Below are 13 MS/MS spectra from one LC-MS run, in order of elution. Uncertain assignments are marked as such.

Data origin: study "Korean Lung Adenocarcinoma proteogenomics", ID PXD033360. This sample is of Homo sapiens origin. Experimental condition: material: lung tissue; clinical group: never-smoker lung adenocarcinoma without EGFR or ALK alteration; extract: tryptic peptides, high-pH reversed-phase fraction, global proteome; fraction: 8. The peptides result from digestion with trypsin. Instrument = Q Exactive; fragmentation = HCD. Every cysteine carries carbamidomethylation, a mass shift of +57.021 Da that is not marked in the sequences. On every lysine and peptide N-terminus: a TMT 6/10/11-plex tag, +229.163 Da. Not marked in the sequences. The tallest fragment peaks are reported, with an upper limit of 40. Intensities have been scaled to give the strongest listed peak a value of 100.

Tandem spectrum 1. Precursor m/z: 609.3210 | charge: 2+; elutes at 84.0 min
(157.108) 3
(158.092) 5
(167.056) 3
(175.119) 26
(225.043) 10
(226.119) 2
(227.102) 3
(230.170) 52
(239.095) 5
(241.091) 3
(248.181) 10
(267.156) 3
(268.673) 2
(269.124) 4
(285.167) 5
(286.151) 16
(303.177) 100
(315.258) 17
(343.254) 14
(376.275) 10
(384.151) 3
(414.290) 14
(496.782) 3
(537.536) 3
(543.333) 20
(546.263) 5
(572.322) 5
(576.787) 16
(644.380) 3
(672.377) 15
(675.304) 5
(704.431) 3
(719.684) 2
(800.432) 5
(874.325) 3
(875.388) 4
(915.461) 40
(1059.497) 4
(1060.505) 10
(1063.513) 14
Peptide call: IAEEQDQR
How sure: 0.99
Mass error: +2.0 ppm
Cleavages seen: 7 of 7
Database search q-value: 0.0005
Identified fragments:
- 303.177: y2
- 230.170: intact tag
- 915.461: b6
- 175.119: y1
- 543.333: b3
- 315.258: a1
- 286.151: y2-NH3
- 672.377: b4
- 414.290: b2
- 343.254: b1
- 158.092: y1-NH3
- 546.263: y4
- 285.167: y2-H2O
- 675.304: y5
- 800.432: b5
- 875.388: y7
- 157.108: y1-H2O
- 644.380: a4

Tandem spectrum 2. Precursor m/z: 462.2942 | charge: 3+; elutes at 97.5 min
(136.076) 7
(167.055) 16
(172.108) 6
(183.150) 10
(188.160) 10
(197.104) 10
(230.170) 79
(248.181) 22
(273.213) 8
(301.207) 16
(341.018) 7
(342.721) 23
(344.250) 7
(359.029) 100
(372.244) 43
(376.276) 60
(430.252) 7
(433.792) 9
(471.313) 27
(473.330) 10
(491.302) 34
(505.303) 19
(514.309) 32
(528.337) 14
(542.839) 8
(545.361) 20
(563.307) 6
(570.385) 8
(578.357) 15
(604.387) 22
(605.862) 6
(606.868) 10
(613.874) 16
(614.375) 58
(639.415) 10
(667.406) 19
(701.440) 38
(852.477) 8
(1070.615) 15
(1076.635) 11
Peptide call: AAVGRPLDK
How sure: 0.99
Mass error: +0.3 ppm
Cleavages seen: 8 of 8
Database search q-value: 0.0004
Identified fragments:
- 230.170: intact tag
- 376.276: y1
- 372.244: b2
- 701.440: y4
- 491.302: y2
- 471.313: b3
- 342.721: b5++
- 604.387: y3
- 667.406: b5-NH3
- 505.303: b8++
- 301.207: b1
- 528.337: b4
- 273.213: a1
- 542.839: y8++
- 344.250: a2

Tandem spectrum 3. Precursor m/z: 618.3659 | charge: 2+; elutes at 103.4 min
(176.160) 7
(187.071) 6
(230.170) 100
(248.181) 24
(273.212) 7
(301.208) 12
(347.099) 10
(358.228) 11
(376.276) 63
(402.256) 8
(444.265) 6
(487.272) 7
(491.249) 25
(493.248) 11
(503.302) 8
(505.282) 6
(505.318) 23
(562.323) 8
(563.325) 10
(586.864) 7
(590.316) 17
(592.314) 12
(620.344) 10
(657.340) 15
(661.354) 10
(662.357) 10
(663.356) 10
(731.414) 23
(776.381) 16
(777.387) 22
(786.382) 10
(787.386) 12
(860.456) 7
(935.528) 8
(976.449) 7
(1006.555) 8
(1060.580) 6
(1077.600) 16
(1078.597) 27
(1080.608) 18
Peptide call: ATLTDEK
How sure: 0.95
Mass error: -0.2 ppm
Cleavages seen: 5 of 6
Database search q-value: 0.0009
Identified fragments:
- 230.170: intact tag
- 376.276: y1
- 731.414: b5
- 505.318: y2
- 301.208: b1
- 620.344: y3
- 935.528: y6
- 402.256: b2
- 860.456: b6
- 273.212: a1

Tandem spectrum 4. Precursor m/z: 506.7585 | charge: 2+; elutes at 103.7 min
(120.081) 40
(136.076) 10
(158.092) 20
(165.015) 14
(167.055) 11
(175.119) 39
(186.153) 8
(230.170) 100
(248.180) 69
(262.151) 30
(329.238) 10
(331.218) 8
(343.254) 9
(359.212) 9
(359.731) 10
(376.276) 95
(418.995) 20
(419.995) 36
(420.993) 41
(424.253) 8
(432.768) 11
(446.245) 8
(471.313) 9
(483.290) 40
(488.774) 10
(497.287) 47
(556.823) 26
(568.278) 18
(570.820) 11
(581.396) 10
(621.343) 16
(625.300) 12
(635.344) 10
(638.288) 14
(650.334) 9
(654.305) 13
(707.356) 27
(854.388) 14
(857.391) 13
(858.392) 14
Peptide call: ESFGGMR
How sure: 0.95
Mass error: +1.4 ppm
Cleavages seen: 5 of 6
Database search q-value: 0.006
Identified fragments:
- 230.170: intact tag
- 120.081: F immonium
- 175.119: y1
- 707.356: b5
- 158.092: y1-NH3
- 654.305: y6
- 650.334: b4
- 359.212: b1
- 446.245: b2
- 331.218: a1

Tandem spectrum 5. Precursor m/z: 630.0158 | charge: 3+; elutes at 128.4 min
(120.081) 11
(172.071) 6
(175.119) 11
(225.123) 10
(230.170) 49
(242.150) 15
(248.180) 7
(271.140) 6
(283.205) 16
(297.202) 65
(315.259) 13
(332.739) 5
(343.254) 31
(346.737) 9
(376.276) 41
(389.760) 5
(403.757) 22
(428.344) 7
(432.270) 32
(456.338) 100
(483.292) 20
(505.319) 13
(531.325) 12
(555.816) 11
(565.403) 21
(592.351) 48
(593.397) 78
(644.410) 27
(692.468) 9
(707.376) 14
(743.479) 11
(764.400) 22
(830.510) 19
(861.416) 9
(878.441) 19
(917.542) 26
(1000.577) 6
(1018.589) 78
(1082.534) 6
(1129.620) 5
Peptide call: ILHVNGFNGDSEK
How sure: 0.99
Mass error: -0.0 ppm
Cleavages seen: 12 of 12
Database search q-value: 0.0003
Identified fragments:
- 456.338: b2
- 593.397: b3
- 297.202: b3++
- 230.170: intact tag
- 592.351: y3
- 376.276: y1
- 432.270: b6++
- 343.254: b1
- 403.757: b5++
- 764.400: y5
- 565.403: a3
- 878.441: y6
- 707.376: y4
- 505.319: y2
- 315.259: a1
- 120.081: F immonium
- 692.468: b4
- 346.737: b4++
- 861.416: y6-NH3
- 428.344: a2
- 271.140: int(VNG)
- 1082.534: y8
- 172.071: int(NG)

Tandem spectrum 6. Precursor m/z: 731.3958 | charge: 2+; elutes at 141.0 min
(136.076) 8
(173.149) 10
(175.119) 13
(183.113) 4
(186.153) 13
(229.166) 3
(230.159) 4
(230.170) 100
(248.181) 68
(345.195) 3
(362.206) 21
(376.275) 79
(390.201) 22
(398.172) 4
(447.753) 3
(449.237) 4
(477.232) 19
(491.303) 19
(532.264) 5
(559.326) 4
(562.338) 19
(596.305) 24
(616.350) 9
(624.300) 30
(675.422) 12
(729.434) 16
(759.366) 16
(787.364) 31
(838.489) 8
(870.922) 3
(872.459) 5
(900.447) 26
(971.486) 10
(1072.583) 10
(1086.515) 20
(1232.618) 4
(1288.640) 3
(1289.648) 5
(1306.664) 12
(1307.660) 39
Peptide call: CSFYLADK
How sure: 0.99
Mass error: +2.1 ppm
Cleavages seen: 7 of 7
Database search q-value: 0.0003
Identified fragments:
- 230.170: intact tag
- 376.275: y1
- 787.364: b4
- 624.300: b3
- 900.447: b5
- 596.305: a3
- 390.201: b1
- 362.206: a1
- 1086.515: b7
- 562.338: y3
- 477.232: b2
- 491.303: y2
- 759.366: a4
- 675.422: y4
- 1072.583: y7
- 971.486: b6
- 838.489: y5
- 136.076: Y immonium
- 872.459: a5
- 449.237: a2
- 398.172: int(SFY)

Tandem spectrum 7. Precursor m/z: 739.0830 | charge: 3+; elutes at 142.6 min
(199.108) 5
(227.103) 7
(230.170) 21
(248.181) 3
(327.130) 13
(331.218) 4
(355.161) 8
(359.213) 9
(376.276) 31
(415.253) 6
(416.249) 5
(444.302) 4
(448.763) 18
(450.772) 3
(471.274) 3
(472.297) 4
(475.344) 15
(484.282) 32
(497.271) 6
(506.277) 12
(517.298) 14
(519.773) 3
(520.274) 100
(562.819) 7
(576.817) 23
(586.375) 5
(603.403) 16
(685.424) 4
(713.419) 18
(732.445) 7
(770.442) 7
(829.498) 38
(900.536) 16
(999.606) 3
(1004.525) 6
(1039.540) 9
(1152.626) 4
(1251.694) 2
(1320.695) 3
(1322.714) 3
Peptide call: WTPVGM[Oxidation]ADLVAPEQVK
How sure: 0.90
Mass error: +6.7 ppm
Cleavages seen: 11 of 15
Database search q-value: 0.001
Identified fragments:
- 829.498: y5
- 376.276: y1
- 230.170: intact tag
- 713.419: b4
- 900.536: y6
- 603.403: y3
- 475.344: y2
- 517.298: b2
- 1039.540: b8-CH4SO
- 355.161: int(PEQ)
- 770.442: b5
- 732.445: y4
- 415.253: y5++
- 416.249: b1
- 586.375: y3-NH3
- 685.424: a4
- 1152.626: b9-CH4SO
- 999.606: y7
- 450.772: y6++
- 1251.694: b10-CH4SO

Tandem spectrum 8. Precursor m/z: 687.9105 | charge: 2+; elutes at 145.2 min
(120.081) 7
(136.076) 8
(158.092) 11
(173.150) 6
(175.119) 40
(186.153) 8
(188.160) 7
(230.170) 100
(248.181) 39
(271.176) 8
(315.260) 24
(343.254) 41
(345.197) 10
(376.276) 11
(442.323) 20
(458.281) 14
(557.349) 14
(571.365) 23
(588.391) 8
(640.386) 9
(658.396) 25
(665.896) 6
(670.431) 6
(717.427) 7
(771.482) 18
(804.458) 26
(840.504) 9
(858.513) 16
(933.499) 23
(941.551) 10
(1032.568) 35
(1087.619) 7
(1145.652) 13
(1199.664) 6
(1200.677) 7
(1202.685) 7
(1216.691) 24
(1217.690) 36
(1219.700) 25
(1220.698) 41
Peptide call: LVESLSTQIR
How sure: 0.99
Mass error: -1.2 ppm
Cleavages seen: 8 of 9
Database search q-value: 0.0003
Identified fragments:
- 230.170: intact tag
- 343.254: b1
- 175.119: y1
- 1032.568: y9
- 804.458: y7
- 658.396: b4
- 315.260: a1
- 933.499: y8
- 571.365: b3
- 442.323: b2
- 771.482: b5
- 858.513: b6
- 158.092: y1-NH3
- 941.551: b7-H2O
- 640.386: b4-H2O
- 840.504: b6-H2O
- 271.176: y2-NH3
- 1087.619: b8
- 717.427: y6

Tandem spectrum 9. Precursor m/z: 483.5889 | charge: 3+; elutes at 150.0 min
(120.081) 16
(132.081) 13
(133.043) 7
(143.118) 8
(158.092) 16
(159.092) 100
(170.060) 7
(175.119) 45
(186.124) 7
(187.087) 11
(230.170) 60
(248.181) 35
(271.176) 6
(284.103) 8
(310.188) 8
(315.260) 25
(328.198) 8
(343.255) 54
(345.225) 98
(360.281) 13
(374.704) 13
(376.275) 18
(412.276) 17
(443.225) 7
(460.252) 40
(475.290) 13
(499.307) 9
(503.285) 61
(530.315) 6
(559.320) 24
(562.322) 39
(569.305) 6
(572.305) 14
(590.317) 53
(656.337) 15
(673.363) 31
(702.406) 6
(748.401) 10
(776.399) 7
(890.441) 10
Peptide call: ICSWNVDGLR
How sure: 0.99
Mass error: +0.3 ppm
Cleavages seen: 8 of 9
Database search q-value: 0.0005
Identified fragments:
- 159.092: W immonium
- 345.225: y3
- 503.285: b2
- 230.170: intact tag
- 343.255: b1
- 590.317: b3
- 175.119: y1
- 460.252: y4
- 562.322: a3
- 673.363: y6
- 315.260: a1
- 559.320: y5
- 158.092: y1-NH3
- 656.337: y6-NH3
- 572.305: b3-H2O
- 475.290: a2
- 748.401: a4
- 890.441: b5
- 328.198: y3-NH3
- 776.399: b4
- 133.043: C(cam) immonium
- 443.225: y4-NH3
- 271.176: y2-NH3

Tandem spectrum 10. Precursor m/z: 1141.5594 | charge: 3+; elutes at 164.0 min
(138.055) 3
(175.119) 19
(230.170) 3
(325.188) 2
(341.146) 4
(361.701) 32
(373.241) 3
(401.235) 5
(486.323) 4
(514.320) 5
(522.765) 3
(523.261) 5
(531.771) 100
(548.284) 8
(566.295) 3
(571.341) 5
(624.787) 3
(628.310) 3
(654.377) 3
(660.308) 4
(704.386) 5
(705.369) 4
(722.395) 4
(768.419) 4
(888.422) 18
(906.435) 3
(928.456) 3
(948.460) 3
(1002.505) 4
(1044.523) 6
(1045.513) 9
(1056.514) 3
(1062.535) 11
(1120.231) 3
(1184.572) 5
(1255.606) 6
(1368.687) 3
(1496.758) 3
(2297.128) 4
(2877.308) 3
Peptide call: GNLGM[Oxidation]NCQQALQTLIQETDPGADYRIDR
How sure: 0.60
Identified fragments:
- 531.771: y9++
- 361.701: y5++
- 175.119: y1
- 1062.535: y9
- 1045.513: y9-NH3
- 548.284: int(DYRI)
- 1044.523: y9-H2O
- 1255.606: b10-CH4SO
- 571.341: b4
- 514.320: b3
- 401.235: b2
- 523.261: y9-NH3++
- 1184.572: b9-CH4SO
- 704.386: y5-H2O
- 2297.128: b19-CH4SO
- 705.369: y5-NH3
- 722.395: y5
- 341.146: int(DPGA)
- 660.308: int(PGADYR)
- 768.419: b6-CH4SO
- 486.323: a3
- 522.765: y9-H2O++
- 1368.687: b11-CH4SO
- 1056.514: b8-CH4SO
- 1496.758: b12-CH4SO
- 1120.231: precursor-CH4SO+++
- 948.460: y8-NH3
- 654.377: b5-CH4SO
- 230.170: intact tag
- 373.241: a2
- 928.456: b7-CH4SO

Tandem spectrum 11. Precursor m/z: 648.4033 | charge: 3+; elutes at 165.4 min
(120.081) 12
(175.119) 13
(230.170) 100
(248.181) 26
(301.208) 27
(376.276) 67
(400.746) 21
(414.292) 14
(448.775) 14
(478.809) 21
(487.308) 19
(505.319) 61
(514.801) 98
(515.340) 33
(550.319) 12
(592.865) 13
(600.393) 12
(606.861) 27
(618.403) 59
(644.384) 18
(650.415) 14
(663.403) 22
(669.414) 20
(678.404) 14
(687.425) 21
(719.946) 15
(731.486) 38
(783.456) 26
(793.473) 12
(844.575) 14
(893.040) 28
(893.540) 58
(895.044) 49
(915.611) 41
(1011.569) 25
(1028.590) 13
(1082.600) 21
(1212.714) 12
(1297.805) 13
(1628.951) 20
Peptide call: ALTERLDALLLEK
How sure: 0.99
Mass error: +0.6 ppm
Cleavages seen: 11 of 12
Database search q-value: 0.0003
Identified fragments:
- 230.170: intact tag
- 514.801: b7++
- 376.276: y1
- 505.319: y2
- 618.403: y3
- 915.611: y6
- 731.486: y4
- 515.340: b3
- 301.208: b1
- 606.861: b9++
- 783.456: b5-NH3
- 1011.569: b7-NH3
- 663.403: b10++
- 400.746: b5++
- 1082.600: b8-NH3
- 487.308: y2-H2O
- 644.384: b4
- 719.946: b11++
- 650.415: y9++
- 414.292: b2
- 448.775: b6-NH3++
- 844.575: y5
- 1028.590: b7
- 550.319: b8++
- 600.393: y3-H2O
- 1212.714: b9

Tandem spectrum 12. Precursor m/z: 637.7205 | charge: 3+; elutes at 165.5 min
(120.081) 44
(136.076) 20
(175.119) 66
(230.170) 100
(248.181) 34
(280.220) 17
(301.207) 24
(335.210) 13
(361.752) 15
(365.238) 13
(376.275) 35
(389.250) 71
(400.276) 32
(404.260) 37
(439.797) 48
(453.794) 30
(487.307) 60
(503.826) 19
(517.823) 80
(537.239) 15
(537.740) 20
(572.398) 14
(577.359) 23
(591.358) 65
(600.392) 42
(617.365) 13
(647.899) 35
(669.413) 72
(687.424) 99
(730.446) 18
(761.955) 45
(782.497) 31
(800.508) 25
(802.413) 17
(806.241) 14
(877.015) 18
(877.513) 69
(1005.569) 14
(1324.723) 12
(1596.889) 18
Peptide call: KYGVQFLLDTLR
How sure: 0.99
Mass error: +0.1 ppm
Cleavages seen: 8 of 11
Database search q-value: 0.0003
Identified fragments:
- 230.170: intact tag
- 517.823: b5++
- 389.250: y3
- 877.513: y7
- 175.119: y1
- 591.358: b6++
- 761.955: b9++
- 120.081: F immonium
- 404.260: b3++
- 647.899: b7++
- 453.794: b4++
- 136.076: Y immonium
- 730.446: y6
- 1005.569: y8
- 617.365: y5
- 1324.723: y11

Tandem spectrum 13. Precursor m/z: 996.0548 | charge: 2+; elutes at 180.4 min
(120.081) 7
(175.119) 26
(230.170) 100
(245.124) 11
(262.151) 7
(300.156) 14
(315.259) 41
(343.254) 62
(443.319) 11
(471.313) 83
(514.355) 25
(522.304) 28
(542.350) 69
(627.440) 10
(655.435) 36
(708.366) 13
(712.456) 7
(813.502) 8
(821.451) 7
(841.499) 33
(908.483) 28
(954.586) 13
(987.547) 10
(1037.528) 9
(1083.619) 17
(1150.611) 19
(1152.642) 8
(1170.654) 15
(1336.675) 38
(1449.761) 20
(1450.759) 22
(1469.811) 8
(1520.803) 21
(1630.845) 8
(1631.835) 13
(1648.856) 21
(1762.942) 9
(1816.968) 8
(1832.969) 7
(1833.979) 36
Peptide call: LQAIGELESIGELFSR
How sure: 0.99
Mass error: +0.6 ppm
Cleavages seen: 13 of 15
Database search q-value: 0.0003
Identified fragments:
- 230.170: intact tag
- 471.313: b2
- 542.350: b3
- 343.254: b1
- 315.259: a1
- 1336.675: y12
- 655.435: b4
- 841.499: b6
- 908.483: y8
- 522.304: y4
- 175.119: y1
- 514.355: a3
- 1450.759: y13 iso1
- 1520.803: y14
- 1648.856: y15
- 1449.761: y13
- 1150.611: y10
- 1083.619: b8
- 1170.654: b9
- 300.156: int(IGE)
- 954.586: b7
- 1631.835: y15-NH3
- 708.366: y6
- 443.319: a2
- 245.124: y2-NH3
- 987.547: precursor-NH3++
- 627.440: a4
- 1037.528: y9
- 1630.845: y15-H2O
- 1152.642: b9-H2O
- 813.502: a6
- 1469.811: b12
- 120.081: F immonium
- 821.451: y7
- 712.456: b5
- 262.151: y2